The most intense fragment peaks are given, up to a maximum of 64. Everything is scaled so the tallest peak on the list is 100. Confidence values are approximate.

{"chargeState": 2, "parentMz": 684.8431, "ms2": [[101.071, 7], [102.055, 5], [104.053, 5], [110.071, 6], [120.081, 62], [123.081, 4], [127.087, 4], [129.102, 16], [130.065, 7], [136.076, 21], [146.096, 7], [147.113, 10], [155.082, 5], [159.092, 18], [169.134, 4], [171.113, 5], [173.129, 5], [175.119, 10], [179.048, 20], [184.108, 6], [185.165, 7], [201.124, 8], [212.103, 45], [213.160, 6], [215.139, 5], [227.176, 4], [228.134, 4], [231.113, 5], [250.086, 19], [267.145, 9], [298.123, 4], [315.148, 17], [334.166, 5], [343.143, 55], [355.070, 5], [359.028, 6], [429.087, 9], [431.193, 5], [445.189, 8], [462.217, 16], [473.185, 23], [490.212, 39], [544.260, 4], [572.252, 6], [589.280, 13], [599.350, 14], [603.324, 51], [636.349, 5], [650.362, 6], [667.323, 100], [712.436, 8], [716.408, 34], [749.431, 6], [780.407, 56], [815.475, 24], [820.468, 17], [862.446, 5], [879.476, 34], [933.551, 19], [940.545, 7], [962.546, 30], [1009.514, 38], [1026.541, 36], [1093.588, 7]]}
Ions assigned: y1 175.12, y5 667.32, y5²⁺ 334.17, y6 780.41, y7 879.48, y8 1026.54, b1 155.08, b2 212.10, b3 343.14, b4 490.21, b5 589.28, y5-CH4SO 603.32, y6-CH4SO 716.41, y7-CH4SO 815.48, y7-NH3 862.45, y8-CH4SO 962.55, y8-NH3 1009.51, y9-CH4SO 1093.59, b4-NH3 473.19, b5-NH3 572.25, a1 127.09, a2 184.11, a3 315.15, a4 462.22, internal VI-CO 185.17, internal VI 213.16, immonium Q 101.07, immonium M 104.05, immonium F 120.08
What it could be: {"(+26.02)-QGMFVIPFM(+15.99)TR": "highly likely"}
Precursor error: -1.0 ppm
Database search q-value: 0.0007
From protein: Photosystem II CP47 reaction center protein (psbB, Q3C1K3)
Protein positions: 58-68

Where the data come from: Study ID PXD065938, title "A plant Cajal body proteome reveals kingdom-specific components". The material is from Nicotiana benthamiana. Formaldehyde-fixed leaves; FANS then FAPS of CoilinA-GFP particles, ultracentrifugation; or TurboID biotin labelling with streptavidin enrichment. SDS-PAGE in-gel digestion, C18 StageTips; nanoLC-MS/MS on Exploris 480 (top20 HCD) or Q Exactive HF (top7). Experimental condition: material: leaf nuclear fractions and isolated Cajal bodies; extract: fluorescence-activated sorted nuclei and particles, crosslink reversed; method: label-free, Orbitrap Exploris 480, top20 HCD; pooled peak list. Enzymatic digestion was performed using trypsin. Note that fragments of known charge are reported as if singly charged.